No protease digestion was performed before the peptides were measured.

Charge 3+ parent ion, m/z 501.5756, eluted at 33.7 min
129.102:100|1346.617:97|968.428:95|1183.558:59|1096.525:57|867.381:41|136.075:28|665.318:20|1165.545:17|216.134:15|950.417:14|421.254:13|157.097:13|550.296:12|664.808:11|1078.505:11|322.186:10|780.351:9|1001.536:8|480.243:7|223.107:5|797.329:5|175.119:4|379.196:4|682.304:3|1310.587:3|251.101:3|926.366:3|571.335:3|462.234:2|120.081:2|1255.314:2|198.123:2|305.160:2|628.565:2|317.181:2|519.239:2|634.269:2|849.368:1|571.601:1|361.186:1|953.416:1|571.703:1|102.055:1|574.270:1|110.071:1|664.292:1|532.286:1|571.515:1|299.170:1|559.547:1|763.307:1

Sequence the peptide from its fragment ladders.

The neutral mass of the precursor (m/z 501.5756, 3+) is 1501.705 Da.

y ions in order from the C-terminus, measured from water plus a proton (19.018):
y1 175.119: +156.101 = R
y2 322.186: +147.067 = F
y3 421.254: +99.068 = V
y4 550.296: +129.042 = E
y5 665.318: +115.022 = D
y6 780.351: +115.033 = D
y7 867.381: +87.030 = S
y8 968.428: +101.047 = T
y9 1096.525: +128.097 = K
y10 1183.558: +87.033 = S
y11 1346.617: +163.059 = Y
Spacing between the final y ion and MH+: 156.10 = a mass that would fit R, or G + V

From the N-terminus, the b series, with one proton (1.007) as its origin:
b ion 157.097: +156.090 = a mass that would fit R, or G + V
b ion 953.416: +796.319 = a gap (residues unknown)

These singly charged ions give only part of the sequence: <156.090>YSKTSDDEVFR.

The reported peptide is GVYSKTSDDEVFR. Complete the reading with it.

156.090 = GV (calculated 156.090)
Total: 1501.705 Da calculated, 1501.705 Da from the precursor.

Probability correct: 99%
Matched peaks: 102.06 -> E immonium; 120.08 -> F immonium; 129.10 -> a2; 136.08 -> Y immonium; 157.10 -> b2; 175.12 -> y1; 198.12 -> int(SK-H2O); 216.13 -> int(SK); 223.11 -> int(YS-CO); 251.10 -> int(YS); 299.17 -> int(SKT-H2O); 305.16 -> y2-NH3; 317.18 -> int(SKT); 322.19 -> y2; 361.19 -> int(YSK-H2O); 379.20 -> int(YSK); 421.25 -> y3; 480.24 -> int(YSKT); 532.29 -> y4-H2O; 550.30 -> y4; 664.81 -> b12++; 665.32 -> y5; 780.35 -> y6; 849.37 -> y7-H2O; 867.38 -> y7; 950.42 -> y8-H2O; 953.42 -> b9; 968.43 -> y8; 1078.51 -> y9-H2O; 1096.53 -> y9; 1165.55 -> y10-H2O; 1183.56 -> y10; 1310.59 -> b12-H2O; 1346.62 -> y11